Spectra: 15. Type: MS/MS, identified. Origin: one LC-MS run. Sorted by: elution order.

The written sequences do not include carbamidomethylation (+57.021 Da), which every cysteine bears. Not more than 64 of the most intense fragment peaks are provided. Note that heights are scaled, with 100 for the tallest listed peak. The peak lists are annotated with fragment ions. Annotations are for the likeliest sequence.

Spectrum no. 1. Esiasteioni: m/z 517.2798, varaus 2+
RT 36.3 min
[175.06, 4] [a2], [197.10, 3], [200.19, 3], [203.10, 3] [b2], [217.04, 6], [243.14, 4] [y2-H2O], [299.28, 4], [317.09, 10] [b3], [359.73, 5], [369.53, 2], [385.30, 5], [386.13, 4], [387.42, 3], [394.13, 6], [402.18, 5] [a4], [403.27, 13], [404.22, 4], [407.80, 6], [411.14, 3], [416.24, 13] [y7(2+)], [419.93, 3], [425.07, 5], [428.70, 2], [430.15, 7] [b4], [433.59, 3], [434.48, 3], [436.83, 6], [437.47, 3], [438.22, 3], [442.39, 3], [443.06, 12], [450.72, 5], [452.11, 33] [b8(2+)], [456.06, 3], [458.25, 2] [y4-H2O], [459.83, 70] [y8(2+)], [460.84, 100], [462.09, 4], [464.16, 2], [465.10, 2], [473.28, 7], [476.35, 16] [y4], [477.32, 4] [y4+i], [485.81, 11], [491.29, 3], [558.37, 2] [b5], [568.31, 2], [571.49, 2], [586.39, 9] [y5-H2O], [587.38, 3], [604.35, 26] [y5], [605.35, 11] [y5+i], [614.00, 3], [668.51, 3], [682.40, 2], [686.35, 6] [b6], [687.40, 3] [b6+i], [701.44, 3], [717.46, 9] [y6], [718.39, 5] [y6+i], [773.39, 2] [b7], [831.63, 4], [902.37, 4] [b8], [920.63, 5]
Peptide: DSNLKKSEI
Certainty: confident, 99%
Formula: C43H76N12O17 | Protein match: Endoplasmic reticulum chaperone BiP (bip1, P36604) | Protein positions: 353-361 | Species: Schizosaccharomyces pombe | Stretches of unproven order: none

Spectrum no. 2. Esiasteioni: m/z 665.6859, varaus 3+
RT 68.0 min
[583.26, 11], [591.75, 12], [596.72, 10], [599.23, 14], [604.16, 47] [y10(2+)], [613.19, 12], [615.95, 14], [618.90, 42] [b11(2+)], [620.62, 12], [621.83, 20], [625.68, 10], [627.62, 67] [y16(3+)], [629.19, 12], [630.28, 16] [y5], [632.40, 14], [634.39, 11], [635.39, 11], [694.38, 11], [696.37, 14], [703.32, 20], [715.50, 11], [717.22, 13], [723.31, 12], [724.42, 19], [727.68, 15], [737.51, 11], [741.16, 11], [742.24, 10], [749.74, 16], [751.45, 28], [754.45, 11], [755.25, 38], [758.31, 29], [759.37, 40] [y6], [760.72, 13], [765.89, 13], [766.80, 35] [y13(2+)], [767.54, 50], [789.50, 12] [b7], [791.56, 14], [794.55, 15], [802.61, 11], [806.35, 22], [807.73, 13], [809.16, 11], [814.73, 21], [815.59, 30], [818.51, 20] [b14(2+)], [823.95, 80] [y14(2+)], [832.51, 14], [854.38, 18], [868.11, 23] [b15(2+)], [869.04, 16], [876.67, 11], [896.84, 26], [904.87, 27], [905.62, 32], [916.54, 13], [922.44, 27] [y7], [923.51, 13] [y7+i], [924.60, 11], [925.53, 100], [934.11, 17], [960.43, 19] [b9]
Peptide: DAYIGRLNGIYERNVNK
Certainty: confident, 99%
Formula: C87H139N27O27 | Protein match: Glutathione reductase (pgr1, P78965) | Protein positions: 93-109 | Species: Schizosaccharomyces pombe | Stretches of unproven order: A2-Y3, G5-L7, N8-G9, R13-N14, N16-K17

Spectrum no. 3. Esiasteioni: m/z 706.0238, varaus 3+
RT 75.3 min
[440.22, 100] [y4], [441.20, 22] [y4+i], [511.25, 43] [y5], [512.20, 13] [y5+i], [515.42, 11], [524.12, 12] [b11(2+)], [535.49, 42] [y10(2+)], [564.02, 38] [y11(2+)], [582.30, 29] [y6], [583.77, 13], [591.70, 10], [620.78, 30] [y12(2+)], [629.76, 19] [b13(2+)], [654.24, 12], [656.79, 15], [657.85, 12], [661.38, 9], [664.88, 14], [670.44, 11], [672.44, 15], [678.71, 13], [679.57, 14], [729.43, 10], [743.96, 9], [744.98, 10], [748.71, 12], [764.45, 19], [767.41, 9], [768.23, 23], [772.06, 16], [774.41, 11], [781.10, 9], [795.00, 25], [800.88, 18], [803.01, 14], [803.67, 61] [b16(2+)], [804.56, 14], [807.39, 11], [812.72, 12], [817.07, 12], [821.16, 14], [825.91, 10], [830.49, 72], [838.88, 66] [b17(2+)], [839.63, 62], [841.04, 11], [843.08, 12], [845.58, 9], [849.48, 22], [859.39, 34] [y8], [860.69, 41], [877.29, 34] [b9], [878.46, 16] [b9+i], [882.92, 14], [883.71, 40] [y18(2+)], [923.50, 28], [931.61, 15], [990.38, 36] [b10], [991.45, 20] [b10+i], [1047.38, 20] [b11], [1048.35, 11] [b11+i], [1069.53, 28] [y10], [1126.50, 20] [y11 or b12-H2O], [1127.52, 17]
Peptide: DHPSTNGPAIGPLYNAAPAPR
Certainty: fairly confident, 90%
Formula: C93H142N28O29 | Protein match: Uncharacterized protein C1604.03c (SPBC1604.03c, O94369) | Protein positions: 310-330 | Species: Schizosaccharomyces pombe | Stretches of unproven order: D1-P3, S4-A9, P12-L13, Y14-N15, P18-R21

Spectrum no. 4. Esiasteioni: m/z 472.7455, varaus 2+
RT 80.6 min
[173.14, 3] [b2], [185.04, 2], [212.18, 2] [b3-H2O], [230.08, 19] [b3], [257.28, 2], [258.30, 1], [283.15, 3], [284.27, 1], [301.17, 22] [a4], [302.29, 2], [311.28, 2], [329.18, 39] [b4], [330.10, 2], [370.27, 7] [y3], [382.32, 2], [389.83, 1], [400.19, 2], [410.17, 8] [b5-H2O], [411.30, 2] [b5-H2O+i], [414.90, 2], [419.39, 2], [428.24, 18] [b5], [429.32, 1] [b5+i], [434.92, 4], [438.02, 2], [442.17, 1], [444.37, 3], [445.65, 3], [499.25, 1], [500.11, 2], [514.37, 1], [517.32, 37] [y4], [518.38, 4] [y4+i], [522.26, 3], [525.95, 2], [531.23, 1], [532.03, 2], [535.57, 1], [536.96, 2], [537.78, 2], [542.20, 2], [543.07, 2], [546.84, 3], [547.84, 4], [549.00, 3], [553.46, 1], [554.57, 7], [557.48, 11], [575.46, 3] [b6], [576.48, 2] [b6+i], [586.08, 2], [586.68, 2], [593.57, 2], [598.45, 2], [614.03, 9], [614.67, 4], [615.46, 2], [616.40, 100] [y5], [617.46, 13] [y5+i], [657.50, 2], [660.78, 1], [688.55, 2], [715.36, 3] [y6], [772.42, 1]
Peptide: DGGVVFITH
Certainty: confident, 99%
Formula: C43H65N11O13 | Protein match: Uncharacterized ABC transporter ATP-binding protein C825.01 (SPCC825.01, Q9USH9) | Protein positions: 759-767 | Species: Schizosaccharomyces pombe | Stretches of unproven order: D1-G2, I7-H9

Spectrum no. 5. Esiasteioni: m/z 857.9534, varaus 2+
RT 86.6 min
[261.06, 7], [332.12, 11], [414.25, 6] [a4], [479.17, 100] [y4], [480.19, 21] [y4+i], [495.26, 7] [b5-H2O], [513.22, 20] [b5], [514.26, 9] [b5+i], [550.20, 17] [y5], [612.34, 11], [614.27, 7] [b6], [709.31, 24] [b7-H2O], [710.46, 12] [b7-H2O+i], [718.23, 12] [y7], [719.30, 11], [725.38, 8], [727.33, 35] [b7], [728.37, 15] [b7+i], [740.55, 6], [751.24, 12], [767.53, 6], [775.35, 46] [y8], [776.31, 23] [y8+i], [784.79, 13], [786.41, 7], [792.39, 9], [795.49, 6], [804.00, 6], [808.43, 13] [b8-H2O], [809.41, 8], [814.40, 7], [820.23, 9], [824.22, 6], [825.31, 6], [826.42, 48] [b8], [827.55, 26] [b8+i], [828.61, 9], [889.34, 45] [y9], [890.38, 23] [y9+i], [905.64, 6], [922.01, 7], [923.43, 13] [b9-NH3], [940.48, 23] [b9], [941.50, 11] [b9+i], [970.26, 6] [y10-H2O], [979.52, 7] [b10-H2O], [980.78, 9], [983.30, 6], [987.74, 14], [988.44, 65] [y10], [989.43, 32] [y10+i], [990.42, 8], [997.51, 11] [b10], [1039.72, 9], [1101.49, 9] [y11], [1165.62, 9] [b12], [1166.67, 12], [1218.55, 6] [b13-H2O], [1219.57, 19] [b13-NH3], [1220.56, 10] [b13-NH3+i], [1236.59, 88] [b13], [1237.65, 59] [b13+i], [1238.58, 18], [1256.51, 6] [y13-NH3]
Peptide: DVVKATIVNGPAAPYAE
Certainty: confident, 99%
Formula: C77H123N19O25 | Protein match: Probable glutamate--tRNA ligase, cytoplasmic (gus1, O13775) | Protein positions: 523-539 | Species: Schizosaccharomyces pombe | Stretches of unproven order: D1-A5, P11-A12, P14-E17

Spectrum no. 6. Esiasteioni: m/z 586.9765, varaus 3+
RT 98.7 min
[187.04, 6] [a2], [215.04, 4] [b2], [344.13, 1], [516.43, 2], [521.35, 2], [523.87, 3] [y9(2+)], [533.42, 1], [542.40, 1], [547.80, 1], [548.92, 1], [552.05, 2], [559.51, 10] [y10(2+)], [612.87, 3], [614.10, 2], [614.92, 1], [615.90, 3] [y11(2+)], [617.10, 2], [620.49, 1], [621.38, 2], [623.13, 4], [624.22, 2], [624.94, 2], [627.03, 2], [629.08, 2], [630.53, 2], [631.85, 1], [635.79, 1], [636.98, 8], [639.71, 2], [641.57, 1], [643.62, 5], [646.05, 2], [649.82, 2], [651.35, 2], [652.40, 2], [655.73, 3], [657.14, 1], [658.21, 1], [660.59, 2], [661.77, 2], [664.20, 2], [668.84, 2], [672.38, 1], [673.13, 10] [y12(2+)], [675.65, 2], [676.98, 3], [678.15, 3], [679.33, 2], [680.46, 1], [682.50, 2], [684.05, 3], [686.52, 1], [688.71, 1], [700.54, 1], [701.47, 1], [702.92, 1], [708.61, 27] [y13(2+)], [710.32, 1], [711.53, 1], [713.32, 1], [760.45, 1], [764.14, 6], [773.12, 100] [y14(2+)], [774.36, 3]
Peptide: DVEANIAALMQATKQR
Certainty: fairly confident, 90%
Formula: C73H127N23O25S | Protein match: Probable 26S proteasome regulatory subunit rpn3 (rpn3, O42897) | Protein positions: 39-54 | Species: Schizosaccharomyces pombe | Stretches of unproven order: D1-V2, A8-R16

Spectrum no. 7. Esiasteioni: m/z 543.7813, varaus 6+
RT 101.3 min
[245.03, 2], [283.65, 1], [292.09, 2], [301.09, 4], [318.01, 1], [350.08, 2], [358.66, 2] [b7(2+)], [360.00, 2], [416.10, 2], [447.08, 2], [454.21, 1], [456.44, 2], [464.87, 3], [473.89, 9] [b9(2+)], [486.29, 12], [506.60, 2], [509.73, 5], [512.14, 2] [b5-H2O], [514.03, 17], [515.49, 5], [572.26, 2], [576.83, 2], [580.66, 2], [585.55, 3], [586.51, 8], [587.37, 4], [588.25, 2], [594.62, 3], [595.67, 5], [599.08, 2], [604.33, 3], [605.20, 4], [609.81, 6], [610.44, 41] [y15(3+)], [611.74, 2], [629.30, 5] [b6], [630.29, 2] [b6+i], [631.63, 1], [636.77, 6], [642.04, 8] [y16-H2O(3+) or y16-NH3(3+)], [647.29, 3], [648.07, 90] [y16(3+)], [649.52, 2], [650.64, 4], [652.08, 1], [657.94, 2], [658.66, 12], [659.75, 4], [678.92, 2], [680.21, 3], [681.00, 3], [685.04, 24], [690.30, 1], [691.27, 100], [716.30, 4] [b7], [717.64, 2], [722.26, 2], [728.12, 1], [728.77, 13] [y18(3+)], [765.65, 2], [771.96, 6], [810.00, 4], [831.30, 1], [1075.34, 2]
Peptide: DGSRNVSDDELEIARIQGETFFKTVFRK
Certainty: confident, 99%
Formula: C142H225N41O47 | Protein match: P25 protein (obr1, P30821) | Protein positions: 175-202 | Species: Schizosaccharomyces pombe | Stretches of unproven order: D1-V6, L11-E12, A14-K28

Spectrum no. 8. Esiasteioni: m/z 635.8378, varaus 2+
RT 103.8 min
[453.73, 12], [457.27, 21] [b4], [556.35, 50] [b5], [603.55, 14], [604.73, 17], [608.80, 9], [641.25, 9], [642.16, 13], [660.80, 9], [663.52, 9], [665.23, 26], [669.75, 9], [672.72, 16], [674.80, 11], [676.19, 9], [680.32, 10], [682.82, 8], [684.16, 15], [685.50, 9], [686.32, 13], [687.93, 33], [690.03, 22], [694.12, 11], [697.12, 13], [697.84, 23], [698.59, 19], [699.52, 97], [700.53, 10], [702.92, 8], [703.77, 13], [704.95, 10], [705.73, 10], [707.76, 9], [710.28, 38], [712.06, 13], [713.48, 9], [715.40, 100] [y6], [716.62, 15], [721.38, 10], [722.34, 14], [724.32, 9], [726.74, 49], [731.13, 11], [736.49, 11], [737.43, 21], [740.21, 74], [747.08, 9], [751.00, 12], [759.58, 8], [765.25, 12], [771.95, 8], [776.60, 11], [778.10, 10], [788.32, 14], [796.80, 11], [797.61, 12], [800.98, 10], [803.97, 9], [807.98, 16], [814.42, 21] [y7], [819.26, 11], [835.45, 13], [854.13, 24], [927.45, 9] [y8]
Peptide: DDILVPVYHIS
Certainty: fairly confident, 90%
Formula: C59H91N13O18 | Protein match: Probable ubiquitin carboxyl-terminal hydrolase 12 (ubp12, O60079) | Protein positions: 592-602 | Species: Schizosaccharomyces pombe | Stretches of unproven order: D1-I3, P6-S11

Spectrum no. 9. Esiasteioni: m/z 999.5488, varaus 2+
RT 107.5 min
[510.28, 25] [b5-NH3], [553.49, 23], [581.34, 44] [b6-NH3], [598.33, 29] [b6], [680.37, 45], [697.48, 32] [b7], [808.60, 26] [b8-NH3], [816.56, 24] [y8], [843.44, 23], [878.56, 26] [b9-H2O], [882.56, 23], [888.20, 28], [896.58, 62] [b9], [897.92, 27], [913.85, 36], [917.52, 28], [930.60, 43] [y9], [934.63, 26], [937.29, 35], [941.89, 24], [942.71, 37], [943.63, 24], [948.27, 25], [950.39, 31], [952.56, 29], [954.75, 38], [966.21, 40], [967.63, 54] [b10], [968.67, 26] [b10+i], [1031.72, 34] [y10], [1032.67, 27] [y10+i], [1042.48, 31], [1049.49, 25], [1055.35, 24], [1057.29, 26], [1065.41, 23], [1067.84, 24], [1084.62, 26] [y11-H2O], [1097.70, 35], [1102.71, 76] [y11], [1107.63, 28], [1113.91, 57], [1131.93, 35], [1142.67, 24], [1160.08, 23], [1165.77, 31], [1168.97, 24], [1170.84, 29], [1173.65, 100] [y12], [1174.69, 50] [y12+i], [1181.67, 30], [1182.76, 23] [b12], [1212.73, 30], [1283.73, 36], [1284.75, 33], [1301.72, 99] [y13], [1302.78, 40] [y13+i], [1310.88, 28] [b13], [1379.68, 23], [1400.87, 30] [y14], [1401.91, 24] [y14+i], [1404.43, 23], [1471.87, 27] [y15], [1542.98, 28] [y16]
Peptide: DNLLAAVKAATNKGIEEAGI
Certainty: confident, 99%
Formula: C86H148N24O30 | Protein match: Methionine aminopeptidase 2 (fma2, O60085) | Protein positions: 222-241 | Species: Schizosaccharomyces pombe | Stretches of unproven order: D1-L4, G14-I20

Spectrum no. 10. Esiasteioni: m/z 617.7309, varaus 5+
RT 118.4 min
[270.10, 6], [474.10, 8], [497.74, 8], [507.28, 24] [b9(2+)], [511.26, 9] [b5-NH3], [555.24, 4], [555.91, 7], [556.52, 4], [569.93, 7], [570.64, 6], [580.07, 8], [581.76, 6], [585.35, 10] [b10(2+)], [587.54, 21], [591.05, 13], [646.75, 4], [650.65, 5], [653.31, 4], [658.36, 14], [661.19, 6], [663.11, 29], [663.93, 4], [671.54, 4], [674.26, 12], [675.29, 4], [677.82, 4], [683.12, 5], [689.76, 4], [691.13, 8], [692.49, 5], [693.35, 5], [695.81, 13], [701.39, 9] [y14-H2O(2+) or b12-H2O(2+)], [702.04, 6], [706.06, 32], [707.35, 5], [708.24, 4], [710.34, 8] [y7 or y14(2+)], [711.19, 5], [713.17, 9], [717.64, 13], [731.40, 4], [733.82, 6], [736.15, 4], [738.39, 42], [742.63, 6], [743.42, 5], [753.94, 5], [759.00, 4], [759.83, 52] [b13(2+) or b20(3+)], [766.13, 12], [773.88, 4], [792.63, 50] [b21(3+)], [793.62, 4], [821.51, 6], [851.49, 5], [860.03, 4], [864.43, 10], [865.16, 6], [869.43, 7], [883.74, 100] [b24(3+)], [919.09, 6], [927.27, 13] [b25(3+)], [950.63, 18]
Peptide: DLNNAREISRHIVFAVLKQAVSEGMSTV
Certainty: confident, 99%
Formula: C133H222N40O42S | Protein match: NAD-dependent malic enzyme (mae2, P40375) | Protein positions: 512-539 | Species: Schizosaccharomyces pombe | Stretches of unproven order: D1-S9, H11-V21, S22-G24, S26-V28

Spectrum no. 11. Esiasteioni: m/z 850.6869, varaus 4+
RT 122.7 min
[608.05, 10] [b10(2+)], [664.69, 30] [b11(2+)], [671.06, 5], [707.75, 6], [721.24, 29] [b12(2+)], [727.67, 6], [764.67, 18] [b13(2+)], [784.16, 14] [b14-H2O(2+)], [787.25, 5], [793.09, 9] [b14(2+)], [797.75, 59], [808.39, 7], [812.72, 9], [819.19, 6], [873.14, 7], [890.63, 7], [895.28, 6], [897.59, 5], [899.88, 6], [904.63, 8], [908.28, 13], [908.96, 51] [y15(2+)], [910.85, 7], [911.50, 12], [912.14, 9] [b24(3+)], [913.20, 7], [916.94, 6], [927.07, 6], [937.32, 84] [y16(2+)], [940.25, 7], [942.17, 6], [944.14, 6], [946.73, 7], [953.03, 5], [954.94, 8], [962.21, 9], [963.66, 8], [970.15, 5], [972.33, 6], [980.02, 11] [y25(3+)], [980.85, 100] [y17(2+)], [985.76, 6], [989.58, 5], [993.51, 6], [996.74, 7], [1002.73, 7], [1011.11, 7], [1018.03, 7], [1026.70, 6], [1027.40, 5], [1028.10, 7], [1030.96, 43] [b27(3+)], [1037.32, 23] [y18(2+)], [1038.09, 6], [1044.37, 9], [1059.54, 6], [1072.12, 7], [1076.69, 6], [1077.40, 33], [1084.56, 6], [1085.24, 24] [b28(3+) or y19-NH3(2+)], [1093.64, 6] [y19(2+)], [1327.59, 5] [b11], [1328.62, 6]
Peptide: DAYLIHWPFALLSGPEELPRNEKGELIYE
Certainty: confident, 99%
Formula: C159H235N37O46 | Protein match: Uncharacterized oxidoreductase C8E4.04 (SPBC8E4.04, O42888) | Protein positions: 112-140 | Species: Schizosaccharomyces pombe | Stretches of unproven order: D1-L4, I5-A10, P15-G24, E25-I27, Y28-E29

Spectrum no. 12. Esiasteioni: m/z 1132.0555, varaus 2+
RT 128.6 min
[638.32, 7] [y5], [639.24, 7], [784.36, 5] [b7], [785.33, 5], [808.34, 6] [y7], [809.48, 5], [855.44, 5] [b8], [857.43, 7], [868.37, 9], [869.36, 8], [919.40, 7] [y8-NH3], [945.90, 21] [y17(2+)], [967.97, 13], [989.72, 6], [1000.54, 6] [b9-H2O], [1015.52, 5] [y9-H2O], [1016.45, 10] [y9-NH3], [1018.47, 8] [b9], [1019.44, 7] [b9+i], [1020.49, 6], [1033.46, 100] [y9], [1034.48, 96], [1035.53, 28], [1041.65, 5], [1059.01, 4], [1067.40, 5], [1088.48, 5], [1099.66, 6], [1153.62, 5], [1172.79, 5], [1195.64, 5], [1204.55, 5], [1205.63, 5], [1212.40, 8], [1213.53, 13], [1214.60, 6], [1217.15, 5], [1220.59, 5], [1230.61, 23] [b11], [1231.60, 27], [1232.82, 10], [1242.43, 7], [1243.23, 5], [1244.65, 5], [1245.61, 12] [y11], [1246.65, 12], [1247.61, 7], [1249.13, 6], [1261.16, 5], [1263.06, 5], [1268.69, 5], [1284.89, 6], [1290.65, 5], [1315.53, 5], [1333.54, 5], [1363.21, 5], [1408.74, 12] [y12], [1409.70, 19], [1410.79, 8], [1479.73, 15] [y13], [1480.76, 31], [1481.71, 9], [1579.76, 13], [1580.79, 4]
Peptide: DEEPTLVAYIVPQGLNKDDF
Certainty: fairly confident, 90%
Formula: C102H155N23O35 | Protein match: L-2-aminoadipate reductase (lys1, P40976) | Protein positions: 779-798 | Species: Schizosaccharomyces pombe | Stretches of unproven order: D1-E3, P4-V7, I10-V11, P12-Q13, G14-L15, N16-F20

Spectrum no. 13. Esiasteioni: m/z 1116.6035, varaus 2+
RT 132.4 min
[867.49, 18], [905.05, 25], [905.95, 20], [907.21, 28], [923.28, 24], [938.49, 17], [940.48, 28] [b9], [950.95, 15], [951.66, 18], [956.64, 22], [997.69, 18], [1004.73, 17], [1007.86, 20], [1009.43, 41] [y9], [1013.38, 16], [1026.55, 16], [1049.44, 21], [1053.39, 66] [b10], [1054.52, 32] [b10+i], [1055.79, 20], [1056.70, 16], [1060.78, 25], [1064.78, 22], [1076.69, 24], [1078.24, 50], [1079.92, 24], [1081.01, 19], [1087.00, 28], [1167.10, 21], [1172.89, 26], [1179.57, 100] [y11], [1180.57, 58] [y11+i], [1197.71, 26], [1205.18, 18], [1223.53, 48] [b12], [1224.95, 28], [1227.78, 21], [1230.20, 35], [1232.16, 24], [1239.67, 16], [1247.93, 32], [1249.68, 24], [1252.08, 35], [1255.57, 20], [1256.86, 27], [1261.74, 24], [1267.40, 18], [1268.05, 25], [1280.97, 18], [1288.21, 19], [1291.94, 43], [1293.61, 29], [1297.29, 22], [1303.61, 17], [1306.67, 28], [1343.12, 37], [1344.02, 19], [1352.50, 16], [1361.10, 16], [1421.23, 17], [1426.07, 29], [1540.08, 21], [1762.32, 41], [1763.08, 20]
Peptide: DAILEDVALLGIKPDVVTYTS
Certainty: fairly confident, 90%
Formula: C101H166N22O34 | Protein match: Probable glutamate--tRNA ligase, cytoplasmic (gus1, O13775) | Protein positions: 259-279 | Species: Schizosaccharomyces pombe | Stretches of unproven order: D1-L9, G11-I12, K13-S21

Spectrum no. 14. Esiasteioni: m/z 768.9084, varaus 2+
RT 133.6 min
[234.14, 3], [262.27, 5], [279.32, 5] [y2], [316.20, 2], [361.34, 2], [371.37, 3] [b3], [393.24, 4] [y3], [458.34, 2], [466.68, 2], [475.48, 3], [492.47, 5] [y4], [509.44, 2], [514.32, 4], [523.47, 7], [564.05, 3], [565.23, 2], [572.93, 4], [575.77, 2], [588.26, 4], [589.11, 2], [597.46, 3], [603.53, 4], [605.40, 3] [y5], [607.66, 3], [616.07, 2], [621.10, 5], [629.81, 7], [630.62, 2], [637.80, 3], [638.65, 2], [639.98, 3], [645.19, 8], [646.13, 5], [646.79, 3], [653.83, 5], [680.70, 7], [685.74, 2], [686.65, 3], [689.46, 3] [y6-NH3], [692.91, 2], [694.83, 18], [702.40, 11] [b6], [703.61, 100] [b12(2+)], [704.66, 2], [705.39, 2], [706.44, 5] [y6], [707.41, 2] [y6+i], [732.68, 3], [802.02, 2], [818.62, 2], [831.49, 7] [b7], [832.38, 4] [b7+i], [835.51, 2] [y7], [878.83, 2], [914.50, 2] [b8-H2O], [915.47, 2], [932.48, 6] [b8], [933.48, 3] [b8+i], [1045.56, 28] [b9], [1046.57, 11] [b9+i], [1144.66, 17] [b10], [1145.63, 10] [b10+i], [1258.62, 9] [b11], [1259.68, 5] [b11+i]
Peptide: DVRTMVETIVNFI
Certainty: confident, 99%
Formula: C68H113N17O21S | Protein match: Putative purine nucleoside phosphorylase (SPAC1805.16c, Q9UTG1) | Protein positions: 303-315 | Species: Schizosaccharomyces pombe | Stretches of unproven order: D1-R3, T4-V6

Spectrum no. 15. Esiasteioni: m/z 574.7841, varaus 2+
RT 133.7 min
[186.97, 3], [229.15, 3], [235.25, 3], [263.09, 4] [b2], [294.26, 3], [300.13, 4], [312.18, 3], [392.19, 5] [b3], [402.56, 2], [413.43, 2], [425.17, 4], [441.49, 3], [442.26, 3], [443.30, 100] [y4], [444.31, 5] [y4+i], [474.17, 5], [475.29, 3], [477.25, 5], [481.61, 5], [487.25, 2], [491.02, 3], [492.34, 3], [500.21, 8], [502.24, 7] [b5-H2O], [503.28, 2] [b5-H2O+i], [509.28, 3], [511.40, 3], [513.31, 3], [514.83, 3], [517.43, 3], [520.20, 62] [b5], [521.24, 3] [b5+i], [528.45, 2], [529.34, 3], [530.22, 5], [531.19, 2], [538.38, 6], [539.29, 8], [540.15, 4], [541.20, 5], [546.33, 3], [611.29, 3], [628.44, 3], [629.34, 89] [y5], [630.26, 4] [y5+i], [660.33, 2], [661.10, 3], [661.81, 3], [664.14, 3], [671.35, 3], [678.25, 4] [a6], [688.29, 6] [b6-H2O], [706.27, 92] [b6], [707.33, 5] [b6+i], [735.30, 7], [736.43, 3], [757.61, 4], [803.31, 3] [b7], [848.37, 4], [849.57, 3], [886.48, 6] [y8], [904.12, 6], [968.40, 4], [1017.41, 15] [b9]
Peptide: DFEGAWPTLI
Certainty: confident, 99%
Formula: C55H77N11O16 | Protein match: Defective in cullin neddylation protein 1 (dcn1, Q8WZK4) | Protein positions: 225-234 | Species: Schizosaccharomyces pombe | Stretches of unproven order: D1-F2, G4-A5, T8-L9

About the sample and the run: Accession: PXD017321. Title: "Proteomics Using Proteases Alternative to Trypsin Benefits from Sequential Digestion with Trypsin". In terms of species, the sample is from Schizosaccharomyces pombe OY26. Acquired on LTQ Orbitrap Elite with CID. Fragment tolerance: 0.5 m/z.